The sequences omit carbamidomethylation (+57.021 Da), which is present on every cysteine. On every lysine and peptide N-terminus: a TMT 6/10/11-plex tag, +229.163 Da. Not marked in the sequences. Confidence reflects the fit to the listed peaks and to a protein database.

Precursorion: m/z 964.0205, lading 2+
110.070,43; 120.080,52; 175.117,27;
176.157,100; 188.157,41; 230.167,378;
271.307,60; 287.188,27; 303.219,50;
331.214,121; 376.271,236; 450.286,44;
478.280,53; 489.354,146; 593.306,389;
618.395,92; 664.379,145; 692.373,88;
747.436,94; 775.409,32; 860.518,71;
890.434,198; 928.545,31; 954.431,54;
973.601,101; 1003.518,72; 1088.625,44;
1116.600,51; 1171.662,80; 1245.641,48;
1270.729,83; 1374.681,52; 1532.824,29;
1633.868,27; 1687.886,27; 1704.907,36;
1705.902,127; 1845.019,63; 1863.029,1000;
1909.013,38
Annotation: 120.08 immonium F | 230.17 intact tag | 303.22 a(1) | 331.21 b(1) | 376.27 y(1) | 450.29 a(2) | 478.28 b(2) | 489.35 y(2) | 593.31 b(3) | 618.40 y(3) | 664.38 a(4) | 692.37 b(4) | 747.44 y(4) | 775.41 b(5)-CH4SO | 860.52 y(5) | 890.43 b(6)-CH4SO | 954.43 b(6) | 973.60 y(6) | 1003.52 b(7)-CH4SO | 1088.63 y(7) | 1116.60 b(8)-CH4SO | 1171.66 y(8)-CH4SO | 1245.64 b(9)-CH4SO | 1270.73 y(9)-CH4SO | 1374.68 b(10)-CH4SO | 1532.82 y(11)-CH4SO
Possible identities:
1. TFDVM[Oxidation]DIIEELK (confident, 99%)
Molecular formula: C81[13C]8H145N15[15N]2O27S
Calculated monoisotopic mass: 1926.0426 Da
Mass error: -8.4 ppm
Intensity explained: 63%
Cleavages seen: 11 of 11
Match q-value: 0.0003
Protein match: START domain-containing protein (NEMVEDRAFT_v1g240754, A7RUB3)
Position in protein: 107-118
Measured neutral mass: 1926.026 Da
Order taken from the database: none

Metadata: Biological source: Nematostella vectensis. Conditions of this sample: material: decellularized mesoglea (extracellular matrix). Protease used: trypsin. For these measurements the instrument was Q Exactive.